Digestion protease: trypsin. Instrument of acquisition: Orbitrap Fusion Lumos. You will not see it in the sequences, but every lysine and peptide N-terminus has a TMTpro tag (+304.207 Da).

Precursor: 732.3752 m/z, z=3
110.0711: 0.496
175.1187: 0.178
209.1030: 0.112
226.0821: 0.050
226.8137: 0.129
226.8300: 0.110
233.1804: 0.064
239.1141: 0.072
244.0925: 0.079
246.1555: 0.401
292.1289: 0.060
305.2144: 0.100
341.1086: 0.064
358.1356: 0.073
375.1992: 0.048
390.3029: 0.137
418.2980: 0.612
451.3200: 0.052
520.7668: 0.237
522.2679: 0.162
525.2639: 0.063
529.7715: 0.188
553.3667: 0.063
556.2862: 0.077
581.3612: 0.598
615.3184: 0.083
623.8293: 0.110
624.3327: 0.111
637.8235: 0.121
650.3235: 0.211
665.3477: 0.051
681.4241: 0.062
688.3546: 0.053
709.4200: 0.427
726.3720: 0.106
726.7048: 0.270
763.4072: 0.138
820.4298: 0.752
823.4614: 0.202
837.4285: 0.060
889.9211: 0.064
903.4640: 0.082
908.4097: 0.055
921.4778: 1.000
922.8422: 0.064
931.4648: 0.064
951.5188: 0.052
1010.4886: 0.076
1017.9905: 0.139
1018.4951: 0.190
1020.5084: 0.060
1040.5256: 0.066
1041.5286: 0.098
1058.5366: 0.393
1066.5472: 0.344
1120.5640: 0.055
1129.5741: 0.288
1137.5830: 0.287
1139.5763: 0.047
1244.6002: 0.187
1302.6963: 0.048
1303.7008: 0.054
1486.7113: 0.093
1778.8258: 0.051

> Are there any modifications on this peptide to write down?
No, there is none to report.

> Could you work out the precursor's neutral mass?
Neutral mass = 3 × (m/z − 1.00728) = 2194.104 Da.

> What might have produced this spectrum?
{"LYQNQDAHTGLQFEAR": "99%"}

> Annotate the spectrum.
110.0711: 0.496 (imm H)
175.1187: 0.178 (y1+)
209.1030: 0.112 (internal AH)
226.0821: 0.050 (?)
226.8137: 0.129 (?)
226.8300: 0.110 (?)
233.1804: 0.064 (?)
239.1141: 0.072 (internal HT)
244.0925: 0.079 (internal QD)
246.1555: 0.401 (y2+)
292.1289: 0.060 (internal YQ)
305.2144: 0.100 (tag ion)
341.1086: 0.064 (?)
358.1356: 0.073 (internal NQD)
375.1992: 0.048 (y3+)
390.3029: 0.137 (a1+)
418.2980: 0.612 (b1+)
451.3200: 0.052 (?)
520.7668: 0.237 (y9-H2O++)
522.2679: 0.162 (y4+)
525.2639: 0.063 (?)
529.7715: 0.188 (y9++)
553.3667: 0.063 (a2+)
556.2862: 0.077 (y10-H2O++)
581.3612: 0.598 (b2+)
615.3184: 0.083 (?)
623.8293: 0.110 (?)
624.3327: 0.111 (?)
637.8235: 0.121 (b8++)
650.3235: 0.211 (y5+)
665.3477: 0.051 (?)
681.4241: 0.062 (a3+)
688.3546: 0.053 (b9++)
709.4200: 0.427 (b3+)
726.3720: 0.106 (parent-H2O+++)
726.7048: 0.270 (parent-NH3+++)
763.4072: 0.138 (y6+)
820.4298: 0.752 (y7+)
823.4614: 0.202 (b4+)
837.4285: 0.060 (b12++)
889.9211: 0.064 (?)
903.4640: 0.082 (y8-H2O+)
908.4097: 0.055 (?)
921.4778: 1.000 (y8+)
922.8422: 0.064 (?)
931.4648: 0.064 (?)
951.5188: 0.052 (b5+)
1010.4886: 0.076 (?)
1017.9905: 0.139 (?)
1018.4951: 0.190 (?)
1020.5084: 0.060 (?)
1040.5256: 0.066 (y9-H2O+)
1041.5286: 0.098 (?)
1058.5366: 0.393 (y9+)
1066.5472: 0.344 (b6+)
1120.5640: 0.055 (b7-NH3+)
1129.5741: 0.288 (y10+)
1137.5830: 0.287 (b7+)
1139.5763: 0.047 (?)
1244.6002: 0.187 (y11+)
1302.6963: 0.048 (?)
1303.7008: 0.054 (?)
1486.7113: 0.093 (y13+)
1778.8258: 0.051 (?)

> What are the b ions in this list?
b1, b2, b3, b4, b5, b6, b7, b8, b9 and b12.